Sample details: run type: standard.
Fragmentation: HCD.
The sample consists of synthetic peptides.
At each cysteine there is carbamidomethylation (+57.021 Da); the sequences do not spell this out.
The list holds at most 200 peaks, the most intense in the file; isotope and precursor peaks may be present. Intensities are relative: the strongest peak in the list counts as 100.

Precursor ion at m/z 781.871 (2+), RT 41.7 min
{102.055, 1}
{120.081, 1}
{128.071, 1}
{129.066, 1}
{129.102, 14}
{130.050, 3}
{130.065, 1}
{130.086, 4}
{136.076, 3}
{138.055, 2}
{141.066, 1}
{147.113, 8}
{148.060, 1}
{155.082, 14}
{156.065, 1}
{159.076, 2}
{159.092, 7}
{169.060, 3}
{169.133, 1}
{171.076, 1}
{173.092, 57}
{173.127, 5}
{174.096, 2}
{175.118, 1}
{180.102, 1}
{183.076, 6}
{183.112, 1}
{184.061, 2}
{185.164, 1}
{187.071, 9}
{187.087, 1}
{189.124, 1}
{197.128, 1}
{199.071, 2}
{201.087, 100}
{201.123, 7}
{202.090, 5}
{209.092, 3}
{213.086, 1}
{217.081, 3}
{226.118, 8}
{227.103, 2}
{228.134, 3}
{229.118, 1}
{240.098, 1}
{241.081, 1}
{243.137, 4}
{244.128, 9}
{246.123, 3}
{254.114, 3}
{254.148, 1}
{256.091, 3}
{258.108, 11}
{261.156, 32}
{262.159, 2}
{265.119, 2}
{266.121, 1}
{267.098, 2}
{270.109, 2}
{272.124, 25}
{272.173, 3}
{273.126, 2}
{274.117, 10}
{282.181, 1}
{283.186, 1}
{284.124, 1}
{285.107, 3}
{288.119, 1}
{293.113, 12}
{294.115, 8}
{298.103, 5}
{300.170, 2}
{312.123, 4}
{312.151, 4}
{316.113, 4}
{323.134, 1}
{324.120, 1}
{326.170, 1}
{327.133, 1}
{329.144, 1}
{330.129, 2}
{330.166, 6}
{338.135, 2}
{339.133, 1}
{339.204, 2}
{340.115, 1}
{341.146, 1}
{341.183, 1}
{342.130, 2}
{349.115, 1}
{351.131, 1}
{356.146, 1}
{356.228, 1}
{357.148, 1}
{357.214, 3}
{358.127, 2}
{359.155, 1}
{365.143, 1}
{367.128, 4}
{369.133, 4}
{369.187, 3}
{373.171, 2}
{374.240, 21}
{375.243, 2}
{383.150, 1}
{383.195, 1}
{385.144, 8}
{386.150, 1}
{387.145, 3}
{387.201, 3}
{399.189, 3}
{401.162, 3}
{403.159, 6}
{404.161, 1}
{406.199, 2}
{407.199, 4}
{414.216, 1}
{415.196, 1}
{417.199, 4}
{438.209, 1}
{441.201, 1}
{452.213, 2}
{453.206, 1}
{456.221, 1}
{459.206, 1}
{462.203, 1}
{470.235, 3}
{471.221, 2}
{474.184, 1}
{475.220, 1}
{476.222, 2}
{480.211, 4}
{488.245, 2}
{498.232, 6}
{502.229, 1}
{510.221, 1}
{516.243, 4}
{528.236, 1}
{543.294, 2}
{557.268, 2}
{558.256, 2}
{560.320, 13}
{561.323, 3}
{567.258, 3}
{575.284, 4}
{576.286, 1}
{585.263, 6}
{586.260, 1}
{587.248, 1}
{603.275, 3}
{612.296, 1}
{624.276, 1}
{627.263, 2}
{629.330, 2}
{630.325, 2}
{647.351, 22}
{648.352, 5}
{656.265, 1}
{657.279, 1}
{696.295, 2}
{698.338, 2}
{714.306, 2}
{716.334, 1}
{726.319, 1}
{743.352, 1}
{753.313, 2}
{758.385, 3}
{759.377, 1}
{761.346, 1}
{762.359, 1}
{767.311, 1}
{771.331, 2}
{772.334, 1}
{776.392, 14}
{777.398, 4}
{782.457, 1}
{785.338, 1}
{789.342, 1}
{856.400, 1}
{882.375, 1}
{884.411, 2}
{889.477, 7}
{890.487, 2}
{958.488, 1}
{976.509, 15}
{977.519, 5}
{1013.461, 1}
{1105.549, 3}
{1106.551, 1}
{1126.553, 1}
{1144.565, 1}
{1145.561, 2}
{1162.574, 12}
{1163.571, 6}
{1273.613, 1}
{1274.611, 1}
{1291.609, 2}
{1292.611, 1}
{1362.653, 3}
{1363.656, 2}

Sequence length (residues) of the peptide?
Residue count: 14.

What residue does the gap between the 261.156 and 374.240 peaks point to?
Taking the difference yields 113.084, in agreement with leucine or isoleucine (L/I), residue mass 113.084.

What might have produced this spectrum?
{"AEAEGESLESWLNK": "confident, 99%"}

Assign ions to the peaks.
147.11 -> y1; 261.16 -> y2; 374.24 -> y3; 560.32 -> y4; 647.35 -> y5; 776.39 -> y6; 889.48 -> y7; 976.51 -> y8; 1105.55 -> y9; 1162.57 -> y10; 1291.61 -> y11; 1362.65 -> y12; 201.09 -> b2; 272.12 -> b3; 401.16 -> b4; 129.10 -> y1-18; 130.09 -> y1-17; 356.23 -> y3-18; 357.21 -> y3-17; 543.29 -> y4-17; 630.33 -> y5-17; 758.39 -> y6-18; 1144.57 -> y10-18; 1273.61 -> y11-18; 183.08 -> b2-18; 254.11 -> b3-18; 173.09 -> a2; 244.13 -> a3; 373.17 -> a4; 159.08 -> int EG-28; 169.06 -> int EG-18; 173.13 -> int SL-28; 183.11 -> int SL-18; 187.07 -> int EG; 199.07 -> int ES-18; 201.12 -> int SL; 217.08 -> int ES; 228.13 -> int LN; 240.10 -> int AEG-18; 246.12 -> int SW-28; 258.11 -> int AEG; 272.17 -> int WL-28; 274.12 -> int SW; 298.10 -> int EGE-18; 300.17 -> int WL; 316.11 -> int EGE; 330.13 -> int EAE; 330.17 -> int ESL; 387.20 -> int SWL; 403.16 -> int ESW; 414.22 -> int WLN; 417.20 -> int SLES; 459.21 -> int ESLE; 516.24 -> int LESW; 102.06 -> imm E; 159.09 -> imm W; 174.10 -> a2 isotope; 202.09 -> b2 isotope; 262.16 -> y2 isotope; 273.13 -> b3 isotope; 375.24 -> y3 isotope; 404.16 -> int ESW isotope; 561.32 -> y4 isotope; 648.35 -> y5 isotope; 777.40 -> y6 isotope; 890.49 -> y7 isotope; 977.52 -> y8 isotope; 1106.55 -> y9 isotope; 1145.56 -> y10-18 isotope; 1163.57 -> y10 isotope; 1274.61 -> y11-18 isotope; 1292.61 -> y11 isotope; 1363.66 -> y12 isotope